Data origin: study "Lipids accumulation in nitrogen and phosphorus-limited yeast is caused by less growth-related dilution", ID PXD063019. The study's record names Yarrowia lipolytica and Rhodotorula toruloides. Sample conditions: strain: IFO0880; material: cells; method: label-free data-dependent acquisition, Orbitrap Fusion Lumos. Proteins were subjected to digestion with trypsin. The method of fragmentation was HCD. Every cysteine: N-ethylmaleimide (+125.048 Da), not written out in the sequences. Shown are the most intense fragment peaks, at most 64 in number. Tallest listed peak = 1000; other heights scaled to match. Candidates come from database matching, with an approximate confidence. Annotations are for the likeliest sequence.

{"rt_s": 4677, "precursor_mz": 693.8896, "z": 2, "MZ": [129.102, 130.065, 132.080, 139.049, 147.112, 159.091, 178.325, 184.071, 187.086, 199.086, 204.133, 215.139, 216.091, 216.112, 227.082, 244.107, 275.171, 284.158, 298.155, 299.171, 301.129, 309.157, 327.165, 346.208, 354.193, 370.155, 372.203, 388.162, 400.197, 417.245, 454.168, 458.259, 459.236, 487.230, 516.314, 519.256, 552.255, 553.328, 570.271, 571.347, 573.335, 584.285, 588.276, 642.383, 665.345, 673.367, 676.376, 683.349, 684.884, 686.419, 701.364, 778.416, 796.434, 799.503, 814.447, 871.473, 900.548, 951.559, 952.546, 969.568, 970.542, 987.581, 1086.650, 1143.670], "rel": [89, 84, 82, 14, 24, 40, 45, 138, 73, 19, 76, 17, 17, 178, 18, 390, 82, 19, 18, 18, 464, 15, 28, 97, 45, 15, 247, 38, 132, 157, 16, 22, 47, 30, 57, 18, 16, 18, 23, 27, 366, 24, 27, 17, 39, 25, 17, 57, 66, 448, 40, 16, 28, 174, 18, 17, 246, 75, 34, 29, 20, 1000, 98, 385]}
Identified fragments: 147.11: y1 +K | 204.13: y2 +G | 275.17: y3 +A | 346.21: y4 +A | 417.25: y5 +A | 516.31: y6 +V | 573.34: y7 +G | 686.42: y8 +I | 799.50: y9 +I | 900.55: y10 +T | 987.58: y11 +S | 1086.65: y12 +V | 1143.67: y13 +G | 244.11: b2 +GW | 301.13: b3 +G | 400.20: b4 +V | 487.23: b5 +S | 588.28: b6 +T | 701.36: b7 +I | 814.45: b8 +I | 871.47: b9 +G | 970.54: b10 +V | 129.10: y1-H2O | 969.57: y11-H2O | 570.27: b6-H2O | 683.35: b7-H2O | 796.43: b8-H2O | 216.11: a2 | 372.20: a4 | 459.24: a5 | 673.37: a7 | 684.88: parent-H2O++ | 215.14: internal TI | 299.17: internal GVAA | 159.09: imm(W)
Potential peptides: {"GWGVSTIIGVAAAGK": "confident"}
Calculated monoisotopic mass: 1385.7667 Da | Precursor mass error: -1.5 ppm | Explained intensity: 84% | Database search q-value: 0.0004